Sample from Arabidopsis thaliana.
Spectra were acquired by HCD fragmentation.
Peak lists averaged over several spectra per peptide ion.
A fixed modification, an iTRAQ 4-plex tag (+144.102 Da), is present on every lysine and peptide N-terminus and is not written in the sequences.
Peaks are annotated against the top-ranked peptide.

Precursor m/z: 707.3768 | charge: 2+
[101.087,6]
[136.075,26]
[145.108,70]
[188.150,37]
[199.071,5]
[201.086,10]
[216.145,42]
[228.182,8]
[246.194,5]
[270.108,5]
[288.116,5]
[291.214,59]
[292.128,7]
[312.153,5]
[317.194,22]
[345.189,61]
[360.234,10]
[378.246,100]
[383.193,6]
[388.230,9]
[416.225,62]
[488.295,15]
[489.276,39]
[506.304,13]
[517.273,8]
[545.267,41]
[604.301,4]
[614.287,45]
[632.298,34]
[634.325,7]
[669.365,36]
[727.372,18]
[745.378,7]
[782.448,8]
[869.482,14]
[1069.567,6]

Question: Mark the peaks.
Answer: 291.214 (y1); 378.246 (y2); 506.304 (y3); 669.365 (y4); 782.448 (y5); 869.482 (y6); 1069.567 (y8); 216.145 (b1); 345.189 (b2); 416.225 (b3); 545.267 (b4); 632.298 (b5); 745.378 (b6); 360.234 (y2-H2O); 488.295 (y3-H2O); 489.276 (y3-NH3); 614.287 (b5-H2O); 727.372 (b6-H2O); 188.150 (a1); 317.194 (a2); 388.230 (a3); 517.273 (a4); 604.301 (a5); 201.086 (internal-EA); 270.108 (internal-AES-H2O); 288.116 (internal-AES); 292.128 (internal-YQ); 136.075 (imm. Y); 145.108 (tag ion)

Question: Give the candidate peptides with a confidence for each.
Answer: AEAESLYQSK 99%